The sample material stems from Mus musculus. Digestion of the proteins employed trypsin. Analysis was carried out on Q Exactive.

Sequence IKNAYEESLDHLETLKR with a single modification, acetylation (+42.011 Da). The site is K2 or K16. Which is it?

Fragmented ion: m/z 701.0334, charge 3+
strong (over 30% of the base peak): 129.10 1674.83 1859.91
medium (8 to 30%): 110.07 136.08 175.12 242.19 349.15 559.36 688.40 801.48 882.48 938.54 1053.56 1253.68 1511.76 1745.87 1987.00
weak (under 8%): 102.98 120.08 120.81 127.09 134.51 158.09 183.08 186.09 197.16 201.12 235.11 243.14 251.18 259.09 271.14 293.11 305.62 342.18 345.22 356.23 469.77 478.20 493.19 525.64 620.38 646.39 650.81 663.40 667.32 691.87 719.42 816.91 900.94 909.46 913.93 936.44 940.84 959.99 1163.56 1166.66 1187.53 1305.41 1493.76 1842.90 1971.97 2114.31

The evidence from y5 at 688.40, y13 at 1674.83 and y15 at 1859.91 fits K16 and not K2. The modification is assigned to K16: IKNAYEESLDHLETLK[+42.0106]R.

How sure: firm
Fragment assignments: y1 175.12, y2 345.22, y4 559.36, y5 688.40, y6 801.48, y7 938.54, y7^2 469.77, y8 1053.56, y9 1166.66, y10 1253.68, y11^2 691.87, y12 1511.76, y13 1674.83, y14 1745.87, y15 1859.91, b2 242.19, b3 356.23, b10 1163.56, b11^2 650.81, y1-NH3 158.09, y12-H2O 1493.76, y15-NH3 1842.90, NA internal 186.09, SL internal 201.12, AY internal 235.11, KN internal 243.14, EE internal 259.09, YE internal 293.11, NAY internal 349.15, NAYE internal 478.20, AYEE internal 493.19, imm. H 110.07, imm. Y 136.08